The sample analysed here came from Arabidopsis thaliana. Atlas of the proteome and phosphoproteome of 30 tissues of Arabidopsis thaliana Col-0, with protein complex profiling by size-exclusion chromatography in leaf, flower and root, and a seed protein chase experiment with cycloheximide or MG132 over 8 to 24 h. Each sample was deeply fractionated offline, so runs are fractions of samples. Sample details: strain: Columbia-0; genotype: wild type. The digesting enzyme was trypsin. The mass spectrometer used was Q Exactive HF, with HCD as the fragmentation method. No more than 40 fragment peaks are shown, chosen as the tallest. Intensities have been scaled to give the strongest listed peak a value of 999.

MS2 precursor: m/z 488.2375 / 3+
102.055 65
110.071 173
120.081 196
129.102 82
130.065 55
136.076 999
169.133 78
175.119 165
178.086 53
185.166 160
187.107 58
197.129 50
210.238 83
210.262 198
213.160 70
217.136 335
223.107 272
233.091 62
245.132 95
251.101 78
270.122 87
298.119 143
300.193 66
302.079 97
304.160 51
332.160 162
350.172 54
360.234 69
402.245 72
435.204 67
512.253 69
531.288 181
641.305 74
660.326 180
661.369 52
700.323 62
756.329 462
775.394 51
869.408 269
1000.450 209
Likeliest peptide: YSVIMLDEAHER - 65%; or YSVIMIDEAHER - 35%
I/L variants: identical fragment masses.
Measured neutral mass: 1461.691 Da
Assigned peaks (top candidate): imm Y = 136.076 | y6 = 756.329 | IM-CO internal = 217.136 | a2 = 223.107 | y7 = 869.408 | y8 = 1000.450 | imm H = 110.071 | y1 = 175.119 | b3-H2O = 332.160 | VI-CO internal = 185.166 | IM internal = 245.132 | b2 = 251.101 | y5 = 641.305 | VI internal = 213.160 | y4 = 512.253 | y7++ = 435.204 | SVI internal = 300.193 | imm E = 102.055 | b2-H2O = 233.091 | SV internal = 187.107 | b3 = 350.172 | y2 = 304.160